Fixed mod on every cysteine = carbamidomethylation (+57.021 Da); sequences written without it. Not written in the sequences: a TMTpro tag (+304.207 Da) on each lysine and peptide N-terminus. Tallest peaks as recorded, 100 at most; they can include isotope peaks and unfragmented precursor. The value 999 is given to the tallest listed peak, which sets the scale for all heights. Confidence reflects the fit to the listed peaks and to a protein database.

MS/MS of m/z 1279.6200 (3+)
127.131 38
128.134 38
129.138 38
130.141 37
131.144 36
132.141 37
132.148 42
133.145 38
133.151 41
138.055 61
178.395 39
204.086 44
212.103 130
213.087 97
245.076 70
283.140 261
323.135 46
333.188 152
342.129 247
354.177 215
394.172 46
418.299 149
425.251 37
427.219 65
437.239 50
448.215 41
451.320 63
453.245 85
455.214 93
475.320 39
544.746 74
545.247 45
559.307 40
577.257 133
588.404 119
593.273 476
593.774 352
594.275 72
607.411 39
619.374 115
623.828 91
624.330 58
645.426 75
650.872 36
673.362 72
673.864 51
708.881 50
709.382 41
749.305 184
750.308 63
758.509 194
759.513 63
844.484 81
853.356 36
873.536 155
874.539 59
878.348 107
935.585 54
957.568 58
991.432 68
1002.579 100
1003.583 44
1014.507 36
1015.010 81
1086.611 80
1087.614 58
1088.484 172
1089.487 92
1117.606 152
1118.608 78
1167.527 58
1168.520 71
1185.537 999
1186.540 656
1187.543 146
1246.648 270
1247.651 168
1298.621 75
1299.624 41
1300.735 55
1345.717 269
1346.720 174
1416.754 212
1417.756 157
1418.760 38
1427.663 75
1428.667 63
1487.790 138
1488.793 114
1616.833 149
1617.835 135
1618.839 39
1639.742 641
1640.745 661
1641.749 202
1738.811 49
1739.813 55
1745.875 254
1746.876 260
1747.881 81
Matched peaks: 333.19 -> y3 +ASR, 448.22 -> y4 +D, 577.26 -> y5 +E, 749.31 -> y7 +GD, 878.35 -> y8 +E, 991.43 -> y9 +L, 1088.48 -> y10 +P, 544.75 -> y10^2, 1185.54 -> y11 +P, 593.27 -> y11^2, 1298.62 -> y12 +I, 1427.66 -> y13 +E, 1639.74 -> y15 +PD, 1738.81 -> y16 +V, 418.30 -> b1 +L, 475.32 -> b2 +G, 588.40 -> b3 +L, 645.43 -> b4 +G, 758.51 -> b5 +I, 873.54 -> b6 +D, 1002.58 -> b7 +E, 1117.61 -> b8 +D, 1246.65 -> b9 +E, 1345.72 -> b10 +V, 1416.75 -> b11 +A, 1487.79 -> b12 +A, 1616.83 -> b13 +E, 1745.88 -> b14 +E, 1167.53 -> y11-H2O, 1168.52 -> y11-NH3, 212.10 -> internal-PN, 213.09 -> internal-PD, 245.08 -> internal-DE, 283.14 -> internal-PNA, 342.13 -> internal-PDE, 354.18 -> internal-PNAA, 437.24 -> internal-EIPP, 453.25 -> internal-PNAAV, 455.21 -> internal-PDEI, 127.13 -> reporter ion, 128.13 -> reporter ion, 129.14 -> reporter ion, 130.14 -> reporter ion, 131.14 -> reporter ion, 132.14 -> reporter ion, 132.15 -> reporter ion, 133.15 -> reporter ion, 133.15 -> reporter ion, 545.25 -> y10^2+i, 593.77 -> y11^2+i, 594.28 -> y11^2+2i, 750.31 -> y7+i, 759.51 -> b5+i, 874.54 -> b6+i, 1003.58 -> b7+i, 1089.49 -> y10+i, 1118.61 -> b8+i, 1186.54 -> y11+i, 1187.54 -> y11+2i, 1247.65 -> b9+i, 1299.62 -> y12+i, 1346.72 -> b10+i, 1417.76 -> b11+i, 1418.76 -> b11+2i, 1428.67 -> y13+i, 1488.79 -> b12+i, 1617.84 -> b13+i, 1618.84 -> b13+2i, 1640.75 -> y15+i, 1641.75 -> y15+2i, 1739.81 -> y16+i, 1746.88 -> b14+i, 1747.88 -> b14+2i
Proposed peptide: LGLGIDEDEVAAEEPNAAVPDEIPPLEGDEDASR (prob. 0.99)
Modified residues: only the fixed ones; Monoisotopic mass: 3835.8448 Da; Mass error: -1.7 ppm; Matched intensity: 88%; Backbone bonds with an ion: 26 of 33

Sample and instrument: Taxonomy: Homo sapiens. Recorded for this sample: extract: phosphopeptide enrichment (Fe-NTA). The protease used was trypsin. Fragmentation: HCD; instrument: Orbitrap Fusion Lumos.